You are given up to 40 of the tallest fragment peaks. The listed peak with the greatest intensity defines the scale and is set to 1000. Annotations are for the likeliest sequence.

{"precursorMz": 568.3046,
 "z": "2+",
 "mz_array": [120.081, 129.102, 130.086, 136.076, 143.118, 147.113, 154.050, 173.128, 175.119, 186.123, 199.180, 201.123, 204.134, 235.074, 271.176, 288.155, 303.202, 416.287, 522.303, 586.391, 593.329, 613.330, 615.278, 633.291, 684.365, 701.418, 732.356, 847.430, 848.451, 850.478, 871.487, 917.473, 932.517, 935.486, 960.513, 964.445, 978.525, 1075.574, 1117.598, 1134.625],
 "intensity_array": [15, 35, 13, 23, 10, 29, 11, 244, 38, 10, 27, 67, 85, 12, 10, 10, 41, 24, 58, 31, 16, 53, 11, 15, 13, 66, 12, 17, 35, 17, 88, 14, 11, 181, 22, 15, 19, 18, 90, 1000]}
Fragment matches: y1 +K = 147.11; y2 +G = 204.13; y3 +V = 303.20; y4 +L = 416.29; y6 +GL = 586.39; y7 +D = 701.42; y8 +M[Oxidation] = 848.45; y9 +S = 935.49; b2 +SL = 201.12; b3 +S = 288.16; y1-H2O = 129.10; y1-NH3 = 130.09; y2-H2O = 186.12; y9-CH4SO = 871.49; y9-H2O = 917.47; a2 = 173.13
Rank 1: SLSM[Oxidation]DGLLVGK
Confidence: 99%
Next best: none
Mods: oxidation on M4
Share of listed intensity explained: 39%
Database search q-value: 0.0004
Observed mass: 1134.595 Da

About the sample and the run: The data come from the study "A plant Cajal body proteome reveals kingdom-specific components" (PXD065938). The sample derives from Nicotiana benthamiana. Sample conditions: material: leaf nuclear fractions and isolated Cajal bodies; extract: fluorescence-activated sorted nuclei and particles, crosslink reversed; method: label-free, Orbitrap Exploris 480, top20 HCD; pooled peak list. The enzyme used for digestion was trypsin. Where isotope peaks gave a fragment's charge, it was converted to its singly charged m/z.